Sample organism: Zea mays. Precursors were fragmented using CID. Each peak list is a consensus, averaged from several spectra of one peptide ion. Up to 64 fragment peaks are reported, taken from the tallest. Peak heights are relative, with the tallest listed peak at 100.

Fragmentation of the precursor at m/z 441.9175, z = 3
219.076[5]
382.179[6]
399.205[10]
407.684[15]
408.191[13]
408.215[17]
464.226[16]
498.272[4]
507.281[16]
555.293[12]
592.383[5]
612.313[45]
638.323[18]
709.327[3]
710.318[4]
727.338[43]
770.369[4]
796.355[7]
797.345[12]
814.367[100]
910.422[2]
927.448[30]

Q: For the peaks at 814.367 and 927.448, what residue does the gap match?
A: The gap is 113.081, which matches leucine or isoleucine (L/I), residue mass 113.084.

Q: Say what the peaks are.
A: [(814.367, "y8"), (612.313, "y6"), (727.338, "y7"), (927.448, "y9"), (464.226, "y9(2+)"), (407.684, "y8(2+)"), (408.191, "y8(2+) iso1"), (797.345, "y8-NH3"), (555.293, "y5"), (399.205, "y3"), (796.355, "y8-H2O"), (382.179, "y3-NH3"), (710.318, "y7-NH3"), (498.272, "y4"), (709.327, "y7-H2O"), (910.422, "y9-NH3")]

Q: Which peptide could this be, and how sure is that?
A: LIGLLSDGGVHSR
ID confidence: very strong, 99%

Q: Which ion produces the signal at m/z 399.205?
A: m/z 399.205: y3, the last 3 residues (HSR), charge 1+.

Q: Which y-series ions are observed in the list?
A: y3, y4, y5, y6, y7, y8 and y9.